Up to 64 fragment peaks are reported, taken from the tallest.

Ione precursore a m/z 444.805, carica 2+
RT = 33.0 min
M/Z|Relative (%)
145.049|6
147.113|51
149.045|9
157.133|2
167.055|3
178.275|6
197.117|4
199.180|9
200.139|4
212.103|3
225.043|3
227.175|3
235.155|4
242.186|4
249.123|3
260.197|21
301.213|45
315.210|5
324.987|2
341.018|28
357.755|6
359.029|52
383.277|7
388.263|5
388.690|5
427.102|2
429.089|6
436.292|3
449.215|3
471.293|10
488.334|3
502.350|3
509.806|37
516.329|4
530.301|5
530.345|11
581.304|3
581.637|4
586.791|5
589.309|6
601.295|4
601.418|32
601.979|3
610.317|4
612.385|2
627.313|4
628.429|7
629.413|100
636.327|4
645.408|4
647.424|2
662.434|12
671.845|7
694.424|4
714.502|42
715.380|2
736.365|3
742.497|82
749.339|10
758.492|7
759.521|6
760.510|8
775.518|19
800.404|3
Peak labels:
y1 147.113
y2 260.197
y5 662.434
y6 775.518
y6(2+) 388.263
b2 227.175
b3 383.277
b4 530.345
b5 629.413
b5(2+) 315.210
b6 742.497
y2-H2O 242.186
y5-NH3 645.408
y6-NH3 758.492
b5-NH3 612.385
a2 199.180
a4 502.350
a5 601.418
a6 714.502
p-NH3(2+) 436.292
int(LRFV) 516.329
ID: ILRFVIK
P(correct): 99%
Modified residues: none
Molecular formula: C44H77N11O8
Intensity explained: 56%

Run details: The study covers Homo sapiens and Mus musculus. Recorded for this sample: genotype: JMJD5 catalytically dead mutant. Cleavage enzyme: trypsin. Recorded with HCD fragmentation (instrument: Orbitrap Fusion Lumos).